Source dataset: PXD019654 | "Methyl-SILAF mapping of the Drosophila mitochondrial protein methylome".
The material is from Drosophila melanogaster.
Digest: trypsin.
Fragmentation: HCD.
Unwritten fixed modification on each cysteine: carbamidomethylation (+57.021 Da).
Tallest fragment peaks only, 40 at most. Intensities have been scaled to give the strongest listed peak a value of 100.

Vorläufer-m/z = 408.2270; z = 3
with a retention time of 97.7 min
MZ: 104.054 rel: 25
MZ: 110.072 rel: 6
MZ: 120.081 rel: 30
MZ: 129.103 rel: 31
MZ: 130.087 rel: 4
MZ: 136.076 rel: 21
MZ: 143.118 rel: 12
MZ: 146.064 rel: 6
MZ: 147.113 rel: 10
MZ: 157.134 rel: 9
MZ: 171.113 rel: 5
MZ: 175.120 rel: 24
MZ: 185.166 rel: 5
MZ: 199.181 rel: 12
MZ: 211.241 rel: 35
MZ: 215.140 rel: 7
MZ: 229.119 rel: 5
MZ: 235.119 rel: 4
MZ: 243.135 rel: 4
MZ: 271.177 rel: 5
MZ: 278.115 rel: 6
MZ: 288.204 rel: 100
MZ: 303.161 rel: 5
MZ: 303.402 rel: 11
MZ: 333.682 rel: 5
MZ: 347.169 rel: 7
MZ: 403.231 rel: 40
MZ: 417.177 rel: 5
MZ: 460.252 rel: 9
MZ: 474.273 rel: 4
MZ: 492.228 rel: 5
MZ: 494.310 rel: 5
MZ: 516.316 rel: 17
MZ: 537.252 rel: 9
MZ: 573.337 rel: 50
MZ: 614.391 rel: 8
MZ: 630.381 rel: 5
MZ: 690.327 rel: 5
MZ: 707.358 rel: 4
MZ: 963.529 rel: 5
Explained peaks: 104.054 = Imm-M, 136.076 = Imm-Y, 143.118 = int(LG-CO), 171.113 = int(LG), 175.120 = y1, 229.119 = int(LD), 271.177 = y2-NH3, 278.115 = int(YN), 288.204 = y2, 403.231 = y3, 516.316 = y4, 537.252 = b4, 573.337 = y5, 690.327 = b6-NH3, 707.358 = b6, 963.529 = y8
Peptide candidates:
1. MKYNLGLDLR (confidence 0.99)
Mass error: +4.2 ppm; Bond coverage: 7 of 9; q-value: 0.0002; Protein match: Glutamate dehydrogenase, mitochondrial (Gdh, P54385); Protein's organism: Drosophila melanogaster; Neutral mass: 1221.659 Da; Specificity: one end was not made by the enzyme; Residues whose order the peaks leave open: M1-K2, Y3-N4